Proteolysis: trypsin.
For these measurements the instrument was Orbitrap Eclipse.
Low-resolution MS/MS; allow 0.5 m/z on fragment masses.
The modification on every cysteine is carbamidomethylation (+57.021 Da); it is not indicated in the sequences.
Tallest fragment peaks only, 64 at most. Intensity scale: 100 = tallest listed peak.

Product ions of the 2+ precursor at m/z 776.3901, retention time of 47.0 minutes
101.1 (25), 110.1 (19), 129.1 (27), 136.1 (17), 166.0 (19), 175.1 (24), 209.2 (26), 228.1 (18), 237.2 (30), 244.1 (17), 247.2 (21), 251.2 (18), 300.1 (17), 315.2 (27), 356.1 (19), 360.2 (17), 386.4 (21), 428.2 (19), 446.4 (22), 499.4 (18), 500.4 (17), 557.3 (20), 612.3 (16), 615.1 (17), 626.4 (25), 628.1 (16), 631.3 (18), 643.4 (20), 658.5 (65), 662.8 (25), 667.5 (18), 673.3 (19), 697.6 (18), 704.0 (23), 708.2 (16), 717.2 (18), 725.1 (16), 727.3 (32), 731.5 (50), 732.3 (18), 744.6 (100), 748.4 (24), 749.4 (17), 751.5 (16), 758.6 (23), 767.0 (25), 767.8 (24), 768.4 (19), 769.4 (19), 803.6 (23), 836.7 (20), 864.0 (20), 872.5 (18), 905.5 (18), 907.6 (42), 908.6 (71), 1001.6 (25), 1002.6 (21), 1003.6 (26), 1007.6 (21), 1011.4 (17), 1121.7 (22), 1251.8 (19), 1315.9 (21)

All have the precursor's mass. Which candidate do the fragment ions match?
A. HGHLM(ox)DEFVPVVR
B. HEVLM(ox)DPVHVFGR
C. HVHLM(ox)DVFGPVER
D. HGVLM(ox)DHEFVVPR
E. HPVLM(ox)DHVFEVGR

C, i.e. HVHLM(ox)DVFGPVER.

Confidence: 0.98
Ions assigned: y1 (175.1); a2 (209.2); b2 (237.2); b3-H2O (356.1); y5 (557.3); y11^2 (658.5); y12^2 (708.2); b6-H2O (731.5); b6-H2O iso1 (732.3); y7 (803.6); y11 (1315.9)